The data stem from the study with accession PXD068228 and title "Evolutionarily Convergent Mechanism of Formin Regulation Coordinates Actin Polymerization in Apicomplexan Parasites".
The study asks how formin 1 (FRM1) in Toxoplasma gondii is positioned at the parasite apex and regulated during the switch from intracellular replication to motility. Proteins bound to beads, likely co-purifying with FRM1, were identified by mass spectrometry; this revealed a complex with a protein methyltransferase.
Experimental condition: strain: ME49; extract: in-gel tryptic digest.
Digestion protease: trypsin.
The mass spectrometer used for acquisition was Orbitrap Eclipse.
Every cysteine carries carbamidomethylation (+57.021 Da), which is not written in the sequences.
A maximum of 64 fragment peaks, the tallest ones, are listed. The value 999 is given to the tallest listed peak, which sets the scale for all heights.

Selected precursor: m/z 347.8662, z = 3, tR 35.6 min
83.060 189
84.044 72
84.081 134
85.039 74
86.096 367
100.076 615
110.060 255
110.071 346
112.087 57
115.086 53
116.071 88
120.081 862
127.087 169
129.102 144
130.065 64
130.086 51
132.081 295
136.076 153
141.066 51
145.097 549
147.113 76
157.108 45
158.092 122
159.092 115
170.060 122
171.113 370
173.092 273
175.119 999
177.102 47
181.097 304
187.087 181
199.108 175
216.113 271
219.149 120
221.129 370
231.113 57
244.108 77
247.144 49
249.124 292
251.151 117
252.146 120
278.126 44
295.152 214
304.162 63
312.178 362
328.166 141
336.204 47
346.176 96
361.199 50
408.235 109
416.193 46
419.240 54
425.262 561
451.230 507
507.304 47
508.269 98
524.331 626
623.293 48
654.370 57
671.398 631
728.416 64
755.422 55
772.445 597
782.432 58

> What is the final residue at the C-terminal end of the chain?
R, that is, arginine.

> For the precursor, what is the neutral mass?
Computed: 1040.577 Da. Method: (m/z − 1.00728) × 3.

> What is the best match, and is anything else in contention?
ATPTFVLHR
Estimated probability: 0.99

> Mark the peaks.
[(175.119, "y1"), (312.178, "y2"), (425.262, "y3"), (524.331, "y4"), (671.398, "y5"), (336.204, "y5^2"), (772.445, "y6"), (173.092, "b2"), (157.108, "y1-18"), (158.092, "y1-17"), (295.152, "y2-17"), (408.235, "y3-17"), (507.304, "y4-17"), (654.370, "y5-17"), (755.422, "y6-17"), (145.097, "a2"), (171.113, "TP-28 internal"), (181.097, "TP-18 internal"), (199.108, "TP internal"), (219.149, "FV-28 internal"), (221.129, "TF-28 internal"), (231.113, "TF-18 internal"), (247.144, "FV internal"), (249.124, "TF internal"), (251.151, "LH internal"), (328.166, "PTF-18 internal"), (346.176, "PTF internal"), (86.096, "Imm-L/I"), (110.071, "Imm-H"), (112.087, "Imm-R-17"), (120.081, "Imm-F")]

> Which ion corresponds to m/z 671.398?
The peak at m/z 671.398 is the ion y5, which here means the last 5 residues (FVLHR), charge 1+.

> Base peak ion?
The signal at m/z 175.119 corresponds to y1, namely the last residue (R), charge 1+.